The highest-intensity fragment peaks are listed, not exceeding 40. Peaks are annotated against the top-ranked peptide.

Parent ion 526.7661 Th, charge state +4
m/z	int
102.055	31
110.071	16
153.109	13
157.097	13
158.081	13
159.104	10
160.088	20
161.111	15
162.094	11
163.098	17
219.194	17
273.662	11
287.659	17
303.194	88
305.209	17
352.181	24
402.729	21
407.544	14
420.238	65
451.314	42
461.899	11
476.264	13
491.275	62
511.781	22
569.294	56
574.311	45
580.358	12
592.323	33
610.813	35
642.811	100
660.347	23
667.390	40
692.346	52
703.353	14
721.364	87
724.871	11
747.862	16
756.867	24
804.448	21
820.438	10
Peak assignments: 642.811 -> y8++, 721.364 -> b4, 420.238 -> b1, 491.275 -> b2, 569.294 -> y7++, 692.346 -> y9++, 574.311 -> b3-H2O, 451.314 -> y1, 667.390 -> y3, 610.813 -> y8-CH4SO++, 592.323 -> b3, 102.055 -> imm. E, 756.867 -> y10++, 660.347 -> y9-CH4SO++, 511.781 -> y6++, 402.729 -> y4++, 804.448 -> y4, 305.209 -> whole tag, 747.862 -> y10-H2O++, 110.071 -> imm. H, 703.353 -> b4-H2O, 476.264 -> y5++, 580.358 -> y2, 461.899 -> y9+++, 724.871 -> y10-CH4SO++, 820.438 -> b5
Top candidate: (itraq8)-DATEVM(ox)DAFHSEK(itraq8)
Estimated confidence: almost certain, 99%
Mass error: -2.4 ppm | Intensity explained: 76% | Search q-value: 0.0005 | Protein match: Cytochrome b5 heme-binding domain-containing protein (PHATRDRAFT_50443, B7GE50) | Location: 118-130 | Taxon: Phaeodactylum tricornutum

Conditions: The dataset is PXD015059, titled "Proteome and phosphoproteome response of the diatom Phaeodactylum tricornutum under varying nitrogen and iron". The sample comes from Phaeodactylum tricornutum. Protein digestion was performed with trypsin. The peptides were measured on LTQ Orbitrap Velos.